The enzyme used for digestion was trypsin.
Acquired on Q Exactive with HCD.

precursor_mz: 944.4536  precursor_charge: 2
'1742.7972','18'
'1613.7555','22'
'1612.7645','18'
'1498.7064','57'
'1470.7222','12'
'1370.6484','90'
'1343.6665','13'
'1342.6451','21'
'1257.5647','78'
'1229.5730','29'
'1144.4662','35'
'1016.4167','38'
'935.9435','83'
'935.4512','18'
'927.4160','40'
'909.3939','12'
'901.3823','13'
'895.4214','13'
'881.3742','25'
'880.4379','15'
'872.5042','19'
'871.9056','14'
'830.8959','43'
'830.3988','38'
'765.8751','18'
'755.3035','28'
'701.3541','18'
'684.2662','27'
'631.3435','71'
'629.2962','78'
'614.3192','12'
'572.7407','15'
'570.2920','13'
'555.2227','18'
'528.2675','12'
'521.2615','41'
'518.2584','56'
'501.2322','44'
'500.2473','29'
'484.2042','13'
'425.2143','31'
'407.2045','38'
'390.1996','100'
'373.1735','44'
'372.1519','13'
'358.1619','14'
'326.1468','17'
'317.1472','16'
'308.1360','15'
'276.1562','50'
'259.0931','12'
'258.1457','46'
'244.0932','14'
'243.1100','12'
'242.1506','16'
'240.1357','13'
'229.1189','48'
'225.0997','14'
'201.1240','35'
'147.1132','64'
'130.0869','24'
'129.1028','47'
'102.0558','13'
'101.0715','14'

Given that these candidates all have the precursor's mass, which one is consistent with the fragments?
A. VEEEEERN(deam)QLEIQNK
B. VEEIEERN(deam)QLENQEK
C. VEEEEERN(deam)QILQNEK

C, VEEEEERN(deam)QILQNEK.

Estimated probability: 98%
Peak annotations:
390.1996 y3
1370.6484 b11
935.9435 parent-NH3 2+
1257.5647 b10
631.3435 y5
147.1132 y1
1498.7064 b12
518.2584 y4
276.1562 y2
229.1189 b2
129.1028 y1-H2O
258.1457 y2-H2O
373.1735 y3-NH3
501.2322 y4-NH3
830.8959 y13 2+ isotope
1016.4167 b8
830.3988 y13 2+
201.1240 a2
1229.5730 a10
500.2473 y4-H2O
130.0869 y1-NH3
1342.6451 a11
701.3541 y11 2+
765.8751 y12 2+
935.4512 parent-H2O 2+
242.1506 int(QI)
572.7407 b9 2+
244.0932 int(N(deam)Q)
358.1619 b3
101.0715 Imm-Q
102.0558 Imm-E
372.1519 int(QNE)
243.1100 int(QN)
259.0931 int(EE)
614.3192 y5-NH3